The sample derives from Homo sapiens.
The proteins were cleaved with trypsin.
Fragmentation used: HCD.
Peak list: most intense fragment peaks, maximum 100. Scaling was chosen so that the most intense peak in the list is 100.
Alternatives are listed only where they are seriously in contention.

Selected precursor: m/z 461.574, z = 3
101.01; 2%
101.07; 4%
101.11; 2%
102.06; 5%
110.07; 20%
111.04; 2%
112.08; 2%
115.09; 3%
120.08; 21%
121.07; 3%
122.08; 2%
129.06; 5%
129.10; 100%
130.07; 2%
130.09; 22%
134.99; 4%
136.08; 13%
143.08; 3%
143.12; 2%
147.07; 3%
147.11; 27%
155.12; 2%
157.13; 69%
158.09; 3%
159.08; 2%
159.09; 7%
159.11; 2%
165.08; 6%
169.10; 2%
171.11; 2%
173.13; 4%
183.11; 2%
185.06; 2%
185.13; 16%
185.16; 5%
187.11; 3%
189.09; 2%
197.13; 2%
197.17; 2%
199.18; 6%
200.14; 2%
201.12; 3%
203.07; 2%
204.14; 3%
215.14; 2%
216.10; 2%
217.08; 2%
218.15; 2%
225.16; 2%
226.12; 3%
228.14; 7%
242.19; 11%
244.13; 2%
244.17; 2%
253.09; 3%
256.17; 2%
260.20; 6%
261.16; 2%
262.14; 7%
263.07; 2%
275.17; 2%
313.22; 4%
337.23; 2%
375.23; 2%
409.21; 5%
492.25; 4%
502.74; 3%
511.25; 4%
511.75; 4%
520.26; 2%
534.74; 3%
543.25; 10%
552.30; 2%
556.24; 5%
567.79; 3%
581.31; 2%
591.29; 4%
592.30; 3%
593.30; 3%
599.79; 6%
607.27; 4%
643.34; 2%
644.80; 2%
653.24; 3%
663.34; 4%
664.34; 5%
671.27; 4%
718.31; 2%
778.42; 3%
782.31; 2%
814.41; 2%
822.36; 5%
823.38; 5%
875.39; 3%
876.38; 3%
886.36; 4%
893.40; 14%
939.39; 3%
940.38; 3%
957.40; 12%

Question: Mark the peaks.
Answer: 147.11 -> y(1), 262.14 -> y(2), 409.21 -> y(3), 556.24 -> y(4), 671.27 -> y(5), 886.36 -> y(7), 957.40 -> y(8), 543.25 -> y(9)++, 599.79 -> y(10)++, 185.13 -> b(2), 129.10 -> y(1)-H2O, 130.09 -> y(1)-NH3, 244.13 -> y(2)-H2O, 492.25 -> y(4)-CH4SO, 607.27 -> y(5)-CH4SO, 782.31 -> y(6)-NH3, 822.36 -> y(7)-CH4SO, 893.40 -> y(8)-CH4SO, 939.39 -> y(8)-H2O, 940.38 -> y(8)-NH3, 511.25 -> y(9)-CH4SO++, 534.74 -> y(9)-NH3++, 567.79 -> y(10)-CH4SO++, 157.13 -> a(2), 313.22 -> int(LKA), 101.07 -> immonium Q, 101.11 -> immonium K, 120.08 -> immonium F, 511.75 -> y(9)-CH4SO++ isotope

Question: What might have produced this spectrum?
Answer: ALLKASQDM[+15.9949]FDK
Estimated probability: 99%

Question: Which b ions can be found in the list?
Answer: b2.